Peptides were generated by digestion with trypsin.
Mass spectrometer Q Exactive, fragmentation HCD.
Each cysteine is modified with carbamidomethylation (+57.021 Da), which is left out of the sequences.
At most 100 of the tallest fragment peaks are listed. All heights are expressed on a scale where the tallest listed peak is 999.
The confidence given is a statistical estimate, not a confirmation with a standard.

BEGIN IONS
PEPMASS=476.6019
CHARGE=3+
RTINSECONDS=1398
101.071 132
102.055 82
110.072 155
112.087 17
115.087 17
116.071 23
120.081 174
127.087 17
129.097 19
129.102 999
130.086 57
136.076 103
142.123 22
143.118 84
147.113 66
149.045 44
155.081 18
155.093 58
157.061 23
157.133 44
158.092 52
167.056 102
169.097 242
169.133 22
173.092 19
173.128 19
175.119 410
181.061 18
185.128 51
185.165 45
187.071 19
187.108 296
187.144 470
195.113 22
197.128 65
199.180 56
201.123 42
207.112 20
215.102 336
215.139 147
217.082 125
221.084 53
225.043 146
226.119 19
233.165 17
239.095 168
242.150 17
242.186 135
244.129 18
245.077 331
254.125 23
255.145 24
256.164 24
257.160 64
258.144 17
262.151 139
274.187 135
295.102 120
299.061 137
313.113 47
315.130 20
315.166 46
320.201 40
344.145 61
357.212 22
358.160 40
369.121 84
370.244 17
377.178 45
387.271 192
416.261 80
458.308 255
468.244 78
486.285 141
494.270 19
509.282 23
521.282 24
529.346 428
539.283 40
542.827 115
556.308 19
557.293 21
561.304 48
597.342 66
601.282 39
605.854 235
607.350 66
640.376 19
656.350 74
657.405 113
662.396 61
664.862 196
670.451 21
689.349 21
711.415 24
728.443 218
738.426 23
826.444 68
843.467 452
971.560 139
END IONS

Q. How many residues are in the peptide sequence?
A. It contains 13 residues.

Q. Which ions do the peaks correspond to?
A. [(175.119, "y1"), (274.187, "y2"), (387.271, "y3"), (458.308, "y4"), (529.346, "y5"), (657.405, "y6"), (728.443, "y7"), (843.467, "y8"), (971.560, "y9"), (486.285, "y9^2+"), (542.827, "y10^2+"), (607.350, "y11^2+"), (664.862, "y12^2+"), (215.102, "b2"), (344.145, "b3"), (158.092, "y1-17"), (257.160, "y2-17"), (370.244, "y3-17"), (640.376, "y6-17"), (711.415, "y7-17"), (826.444, "y8-17"), (656.350, "y12-17^2+"), (187.108, "a2"), (256.164, "AAL internal"), (315.130, "DAQ internal"), (315.166, "KDA internal"), (357.212, "LKD internal"), (358.160, "DEL internal"), (101.071, "Q immonium"), (102.055, "E immonium"), (112.087, "R-17 immonium")]

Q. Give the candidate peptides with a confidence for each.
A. VDELKDAQAALVR (confidence 0.99)

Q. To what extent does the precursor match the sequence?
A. The mass error is +4.1 ppm, as the calculated m/z is 476.5999.

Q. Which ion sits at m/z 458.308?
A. Peak m/z 458.308 -> y4: the last 4 residues (ALVR), charge 1+.